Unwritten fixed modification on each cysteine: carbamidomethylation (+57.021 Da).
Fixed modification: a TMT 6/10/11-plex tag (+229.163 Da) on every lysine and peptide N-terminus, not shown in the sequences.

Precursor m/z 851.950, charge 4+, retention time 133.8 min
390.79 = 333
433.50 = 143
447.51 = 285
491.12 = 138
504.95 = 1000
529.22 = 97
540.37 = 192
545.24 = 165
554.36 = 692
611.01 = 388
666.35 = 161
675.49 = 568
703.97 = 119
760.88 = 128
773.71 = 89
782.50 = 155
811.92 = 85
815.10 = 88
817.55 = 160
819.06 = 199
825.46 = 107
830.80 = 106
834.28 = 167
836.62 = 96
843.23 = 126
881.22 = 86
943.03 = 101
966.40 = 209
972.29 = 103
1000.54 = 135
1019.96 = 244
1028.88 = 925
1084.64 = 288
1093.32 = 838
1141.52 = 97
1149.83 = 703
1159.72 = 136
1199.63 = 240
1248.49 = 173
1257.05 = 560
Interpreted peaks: no ion series assigned
Candidate: no peptide assigned

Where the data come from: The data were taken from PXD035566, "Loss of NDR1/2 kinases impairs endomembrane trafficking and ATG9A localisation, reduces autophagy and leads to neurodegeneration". Origin (species): Mus musculus. Sample details: strain: C57BL/6J background; material: hippocampus; time: postnatal day 20; extract: total proteome (phospho-enrichment flow-through), high-pH reversed-phase fraction; tmt mix: 5 control and 5 Ndr1/2 double knockout hippocampi; fraction: high-pH fraction 4. Protease: trypsin. Recorded with CID fragmentation (instrument: Orbitrap Eclipse). The fragment scans are low resolution (about ±0.5 m/z).